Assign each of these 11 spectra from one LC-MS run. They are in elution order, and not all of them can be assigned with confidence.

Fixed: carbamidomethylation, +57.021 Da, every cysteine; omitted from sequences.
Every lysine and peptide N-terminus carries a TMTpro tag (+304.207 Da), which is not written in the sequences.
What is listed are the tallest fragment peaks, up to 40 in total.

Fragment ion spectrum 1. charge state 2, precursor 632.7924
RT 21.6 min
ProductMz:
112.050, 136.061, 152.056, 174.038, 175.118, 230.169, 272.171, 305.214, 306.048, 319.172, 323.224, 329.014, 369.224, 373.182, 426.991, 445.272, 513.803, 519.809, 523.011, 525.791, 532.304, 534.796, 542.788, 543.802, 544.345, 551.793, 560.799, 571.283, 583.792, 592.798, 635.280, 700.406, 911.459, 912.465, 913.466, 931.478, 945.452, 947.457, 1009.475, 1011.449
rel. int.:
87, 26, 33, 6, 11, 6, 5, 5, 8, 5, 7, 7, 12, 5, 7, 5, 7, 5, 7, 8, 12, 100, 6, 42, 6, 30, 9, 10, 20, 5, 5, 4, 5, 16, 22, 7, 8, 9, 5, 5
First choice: RT(+79.97)SS(+79.97)PPR
Estimated confidence: tentative
Other candidates: RTS(+79.97)S(+79.97)PPR (speculative); RT(+79.97)S(+79.97)SPPR (speculative)
Localization is not certain.
Observed mass: 1263.570 Da
Assigned peaks, assuming the first:
mz,ion
175.118,y1
272.171,y2
305.214,tag ion
369.224,y3
544.345,b2-98

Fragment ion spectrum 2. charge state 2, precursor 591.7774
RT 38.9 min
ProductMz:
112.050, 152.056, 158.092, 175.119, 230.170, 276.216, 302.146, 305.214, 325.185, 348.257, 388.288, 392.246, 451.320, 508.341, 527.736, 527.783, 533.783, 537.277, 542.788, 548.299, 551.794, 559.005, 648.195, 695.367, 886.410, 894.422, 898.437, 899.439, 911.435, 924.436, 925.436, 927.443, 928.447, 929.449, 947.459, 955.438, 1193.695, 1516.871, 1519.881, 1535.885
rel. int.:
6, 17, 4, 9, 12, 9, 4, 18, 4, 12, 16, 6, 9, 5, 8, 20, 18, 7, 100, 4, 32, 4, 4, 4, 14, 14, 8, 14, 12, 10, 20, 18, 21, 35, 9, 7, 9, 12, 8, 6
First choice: SSS(+79.97)FASGR
Estimated confidence: tentative
Other candidates: SS(+79.97)SFASGR (speculative)
Localization is not certain.
Observed mass: 1181.540 Da
Assigned peaks, assuming the first:
mz,ion
158.092,y1-17
175.119,y1
302.146,y3-17
305.214,tag ion
392.246,b1
537.277,y5
542.788,prec-98^2
548.299,b3-98
695.367,b4-98

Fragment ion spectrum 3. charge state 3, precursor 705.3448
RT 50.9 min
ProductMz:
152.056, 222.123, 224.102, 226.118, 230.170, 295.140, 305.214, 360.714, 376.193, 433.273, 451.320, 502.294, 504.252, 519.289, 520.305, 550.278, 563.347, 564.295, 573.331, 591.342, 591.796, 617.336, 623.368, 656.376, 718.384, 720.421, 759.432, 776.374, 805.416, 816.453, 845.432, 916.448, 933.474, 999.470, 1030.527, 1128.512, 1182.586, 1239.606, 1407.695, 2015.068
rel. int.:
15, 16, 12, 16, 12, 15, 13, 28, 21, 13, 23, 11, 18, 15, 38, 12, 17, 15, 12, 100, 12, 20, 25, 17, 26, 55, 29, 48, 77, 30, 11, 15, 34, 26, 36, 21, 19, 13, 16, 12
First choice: GASAPAGTS(+79.97)PQSTLQSGGR
Estimated confidence: good
Observed mass: 2113.013 Da
Assigned peaks:
mz,ion
226.118,internal PQ
305.214,tag ion
376.193,y4
433.273,b2
502.294,b3-18
504.252,y5
520.305,b3
550.278,y11-98^2
563.347,a4
573.331,b4-18
591.342,b4
617.336,y6
718.384,y7
759.432,b6
805.416,y8
816.453,b7
916.448,y9-17
933.474,y9
1030.527,y10

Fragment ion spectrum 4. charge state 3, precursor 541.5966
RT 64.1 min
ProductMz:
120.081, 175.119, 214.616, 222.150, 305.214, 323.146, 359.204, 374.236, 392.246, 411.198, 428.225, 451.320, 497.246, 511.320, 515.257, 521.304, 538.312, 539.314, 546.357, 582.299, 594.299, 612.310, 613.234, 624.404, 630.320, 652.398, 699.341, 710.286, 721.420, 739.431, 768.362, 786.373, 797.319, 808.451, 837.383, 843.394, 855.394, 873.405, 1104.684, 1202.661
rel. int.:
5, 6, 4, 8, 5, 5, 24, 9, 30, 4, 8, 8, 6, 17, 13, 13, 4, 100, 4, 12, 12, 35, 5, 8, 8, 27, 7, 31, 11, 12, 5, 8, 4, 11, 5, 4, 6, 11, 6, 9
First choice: SFISSSPSS(+79.97)PSR
Estimated confidence: firm
Observed mass: 1621.768 Da
Assigned peaks:
mz,ion
120.081,imm. F
175.119,y1
214.616,y4-98^2
305.214,tag ion
359.204,y3
392.246,b1
428.225,y4-98
511.320,a2
515.257,y5-98
521.304,b2-18
539.314,b2
612.310,y6-98
613.234,y5
624.404,a3
652.398,b3
699.341,y7-98
710.286,y6
721.420,b4-18
739.431,b4
786.373,y8-98
797.319,y7
808.451,b5-18
873.405,y9-98

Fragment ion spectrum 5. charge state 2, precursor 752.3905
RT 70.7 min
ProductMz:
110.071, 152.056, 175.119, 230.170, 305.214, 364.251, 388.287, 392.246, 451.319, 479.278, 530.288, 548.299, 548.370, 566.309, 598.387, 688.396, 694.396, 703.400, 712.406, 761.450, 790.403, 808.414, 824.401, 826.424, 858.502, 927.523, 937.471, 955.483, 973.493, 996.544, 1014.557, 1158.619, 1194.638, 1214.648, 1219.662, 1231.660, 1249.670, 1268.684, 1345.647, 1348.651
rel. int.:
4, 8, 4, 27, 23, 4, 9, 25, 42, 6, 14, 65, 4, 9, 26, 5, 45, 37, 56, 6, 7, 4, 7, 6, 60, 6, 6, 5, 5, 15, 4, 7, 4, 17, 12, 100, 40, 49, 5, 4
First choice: SSS(+79.97)PYFK
Estimated confidence: firm
Observed mass: 1502.766 Da
Assigned peaks:
mz,ion
305.214,tag ion
364.251,a1
392.246,b1
451.319,y1
479.278,b2
548.299,b3-98
598.387,y2
703.400,prec-98^2
761.450,y3
808.414,b5-98
858.502,y4
927.523,y5-98
955.483,b6-98
1014.557,y6-98

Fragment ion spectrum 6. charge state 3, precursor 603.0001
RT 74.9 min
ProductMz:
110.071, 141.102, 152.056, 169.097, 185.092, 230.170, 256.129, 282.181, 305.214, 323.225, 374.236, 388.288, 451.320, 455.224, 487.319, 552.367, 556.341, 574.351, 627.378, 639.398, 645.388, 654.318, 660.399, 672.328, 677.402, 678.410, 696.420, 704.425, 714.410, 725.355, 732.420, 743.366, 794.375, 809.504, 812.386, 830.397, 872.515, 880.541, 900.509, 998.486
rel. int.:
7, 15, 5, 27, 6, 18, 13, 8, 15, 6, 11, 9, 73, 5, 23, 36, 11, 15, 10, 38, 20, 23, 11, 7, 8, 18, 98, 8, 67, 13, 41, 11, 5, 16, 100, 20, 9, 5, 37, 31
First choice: S(+79.97)LSASPALGSTK
Estimated confidence: firm
Observed mass: 1805.978 Da
Assigned peaks:
mz,ion
141.102,internal PA-28
169.097,internal PA
185.092,internal SP
256.129,internal ASP
282.181,internal PAL
305.214,tag ion
451.320,y1
487.319,b2-98
552.367,y2
574.351,b3-98
639.398,y3
645.388,b4-98
654.318,b3-18
672.328,b3
678.410,y4-18
696.420,y4
725.355,b4-18
732.420,b5-98
743.366,b4
809.504,y5
812.386,b5-18
830.397,b5
880.541,y6
900.509,b7-98
998.486,b7

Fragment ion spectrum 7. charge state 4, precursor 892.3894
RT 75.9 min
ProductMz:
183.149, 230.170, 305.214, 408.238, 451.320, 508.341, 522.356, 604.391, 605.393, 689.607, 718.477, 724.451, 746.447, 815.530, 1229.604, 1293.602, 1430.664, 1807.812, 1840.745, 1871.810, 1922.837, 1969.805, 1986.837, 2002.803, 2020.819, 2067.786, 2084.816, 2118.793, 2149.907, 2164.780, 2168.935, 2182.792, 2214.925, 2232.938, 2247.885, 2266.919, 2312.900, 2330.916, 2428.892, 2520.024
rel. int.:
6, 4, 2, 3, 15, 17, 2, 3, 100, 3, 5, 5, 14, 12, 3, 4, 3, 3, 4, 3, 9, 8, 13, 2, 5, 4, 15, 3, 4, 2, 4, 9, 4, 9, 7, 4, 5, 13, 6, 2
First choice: GRLDS(+79.97)SEM(+15.99)DHS(+79.97)ENEDYTMSSPLPGK
Estimated confidence: good
Other candidates: GRLDSS(+79.97)EM(+15.99)DHS(+79.97)ENEDYTMSSPLPGK (speculative)
Localization is not certain.
Observed mass: 3565.528 Da
Assigned peaks, assuming the first:
mz,ion
305.214,tag ion
408.238,b5-98^2
451.320,y1
508.341,y2
605.393,y3
718.477,y4
746.447,b4
815.530,y5
1293.602,b9-98
1430.664,b10-98
1840.745,b13-98
1969.805,b14-98
2084.816,b15-98
2118.793,b15-64
2164.780,b15-18
2182.792,b15
2247.885,b16-98
2428.892,b17-18

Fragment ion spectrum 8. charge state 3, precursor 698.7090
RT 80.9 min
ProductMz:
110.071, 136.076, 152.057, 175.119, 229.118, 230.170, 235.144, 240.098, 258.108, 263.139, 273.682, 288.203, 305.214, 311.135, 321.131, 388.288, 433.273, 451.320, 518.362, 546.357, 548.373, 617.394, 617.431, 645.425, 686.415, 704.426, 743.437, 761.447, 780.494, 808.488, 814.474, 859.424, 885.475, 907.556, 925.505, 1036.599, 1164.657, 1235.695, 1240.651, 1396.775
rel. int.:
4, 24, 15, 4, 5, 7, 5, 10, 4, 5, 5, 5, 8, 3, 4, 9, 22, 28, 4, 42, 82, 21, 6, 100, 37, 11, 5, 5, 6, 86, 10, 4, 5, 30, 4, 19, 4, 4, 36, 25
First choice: QLVYVEQAGSS(+79.97)PK
Estimated confidence: good
Observed mass: 2093.105 Da
Assigned peaks:
mz,ion
136.076,imm. Y
229.118,internal VE
235.144,internal VY-28
240.098,internal EQ-18
258.108,internal EQ
263.139,internal VY
305.214,tag ion
433.273,b1
451.320,y1
518.362,a2
546.357,b2
548.373,y2
617.394,y3-98
617.431,a3
645.425,b3
704.426,y4-98
761.447,y5-98
780.494,a4
808.488,b4
859.424,y5
907.556,b5
1036.599,b6
1164.657,b7
1235.695,b8

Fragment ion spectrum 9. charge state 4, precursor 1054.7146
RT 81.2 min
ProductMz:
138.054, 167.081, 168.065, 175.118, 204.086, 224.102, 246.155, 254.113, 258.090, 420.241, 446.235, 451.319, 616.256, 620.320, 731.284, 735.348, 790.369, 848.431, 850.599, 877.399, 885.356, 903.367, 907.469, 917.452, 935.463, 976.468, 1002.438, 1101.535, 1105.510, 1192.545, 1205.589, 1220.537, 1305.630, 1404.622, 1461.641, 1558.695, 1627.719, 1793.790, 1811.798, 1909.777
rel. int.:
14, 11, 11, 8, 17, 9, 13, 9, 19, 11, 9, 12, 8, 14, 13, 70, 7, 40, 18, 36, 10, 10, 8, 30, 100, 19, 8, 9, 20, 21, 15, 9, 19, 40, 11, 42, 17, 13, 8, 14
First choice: DAEDLSPCLPSSSQEDTAVPSS(+79.97)PGPSDEVSNTEAEAR
Estimated confidence: good
Other candidates: DAEDLSPCLPSSSQEDTAVPS(+79.97)SPGPSDEVSNTEAEAR (speculative)
Localization is not certain.
Observed mass: 4214.829 Da
Assigned peaks, assuming the first:
mz,ion
175.118,y1
246.155,y2
258.090,internal PC
420.241,b1
446.235,y4
616.256,internal PSSSQE
620.320,b3
735.348,b4
790.369,y7
848.431,b5
877.399,y8
907.469,a6
917.452,b6-18
935.463,b6
976.468,y9
1105.510,y10
1192.545,b8
1220.537,y11
1305.630,b9
1404.622,y13
1461.641,y14
1558.695,y15
1627.719,y16-98
1811.798,y18-98
1909.777,y18

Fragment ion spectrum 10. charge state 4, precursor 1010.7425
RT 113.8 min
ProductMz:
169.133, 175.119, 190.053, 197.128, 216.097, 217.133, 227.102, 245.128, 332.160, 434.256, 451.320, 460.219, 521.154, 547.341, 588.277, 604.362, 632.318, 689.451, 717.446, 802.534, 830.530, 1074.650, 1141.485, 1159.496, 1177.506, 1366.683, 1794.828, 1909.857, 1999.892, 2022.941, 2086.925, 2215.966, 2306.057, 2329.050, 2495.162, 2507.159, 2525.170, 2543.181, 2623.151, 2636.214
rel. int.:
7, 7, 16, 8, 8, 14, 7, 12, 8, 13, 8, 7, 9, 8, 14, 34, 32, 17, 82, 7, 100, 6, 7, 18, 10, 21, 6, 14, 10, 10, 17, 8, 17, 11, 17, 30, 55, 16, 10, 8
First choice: ELGLLPFSQQPVLESPELTERDPNCSS(+79.97)PVTCR
Estimated confidence: tentative
Other candidates: ELGLLPFSQQPVLES(+79.97)PELTERDPNCSSPVTCR (speculative); ELGLLPFSQQPVLESPELTERDPNCS(+79.97)SPVTCR (speculative); ELGLLPFSQQPVLESPELT(+79.97)ERDPNCSSPVTCR (speculative)
Localization is not certain.
Observed mass: 4038.941 Da
Assigned peaks, assuming the first:
mz,ion
169.133,internal PV-28
175.119,y1
197.128,internal PV
216.097,internal SQ
217.133,internal PF-28
227.102,internal PE
245.128,internal PF
332.160,internal PFS
434.256,b1
460.219,internal PFSQ
547.341,b2
588.277,internal PFSQQ
604.362,b3
632.318,y5
689.451,a4
717.446,b4
802.534,a5
830.530,b5
1074.650,b7
1159.496,y10-98
1999.892,y17-98
2086.925,y18-98
2215.966,y19-98
2329.050,y20-98
2525.170,y22-98
2623.151,y22

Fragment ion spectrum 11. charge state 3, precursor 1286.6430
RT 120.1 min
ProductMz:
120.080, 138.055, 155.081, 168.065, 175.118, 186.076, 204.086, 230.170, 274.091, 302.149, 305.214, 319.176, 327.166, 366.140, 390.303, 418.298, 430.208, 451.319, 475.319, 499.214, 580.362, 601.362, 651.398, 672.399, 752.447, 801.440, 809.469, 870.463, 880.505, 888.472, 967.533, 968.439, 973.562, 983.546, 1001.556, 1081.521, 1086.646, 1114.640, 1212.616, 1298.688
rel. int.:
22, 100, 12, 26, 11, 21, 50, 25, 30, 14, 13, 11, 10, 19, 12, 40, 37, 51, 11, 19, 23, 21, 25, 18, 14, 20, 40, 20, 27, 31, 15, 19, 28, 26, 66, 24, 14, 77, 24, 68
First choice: LGGS(+79.97)AESLIPGFQPTQGDAFTTPSFSAGTAEK
Estimated confidence: firm
Observed mass: 3856.907 Da
Assigned peaks:
mz,ion
120.080,imm. F
155.081,internal PG
302.149,internal PGF
305.214,tag ion
327.166,internal QPT
390.303,a1
418.298,b1
430.208,internal PGFQ
451.319,y1
475.319,b2
499.214,internal PTQGD
580.362,y2
601.362,b4-98
651.398,y3
672.399,b5-98
752.447,y4
801.440,b6-98
809.469,y5
880.505,y6
888.472,b7-98
967.533,y7
968.439,b7-18
1001.556,b8-98
1081.521,b8-18
1114.640,b9-98
1212.616,b9
1298.688,y10

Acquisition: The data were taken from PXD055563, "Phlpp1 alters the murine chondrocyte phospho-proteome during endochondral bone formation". The sample was sourced from Mus musculus. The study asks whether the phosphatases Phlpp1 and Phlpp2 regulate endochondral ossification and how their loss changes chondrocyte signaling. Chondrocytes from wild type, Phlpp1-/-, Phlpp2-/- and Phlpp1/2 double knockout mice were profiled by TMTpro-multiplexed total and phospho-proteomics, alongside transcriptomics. Sample details: material: chondrocytes; extract: phosphopeptide enriched (Fe-NTA); fraction: 02. Digestion protease: trypsin. The mass spectrometer was Orbitrap Fusion Lumos.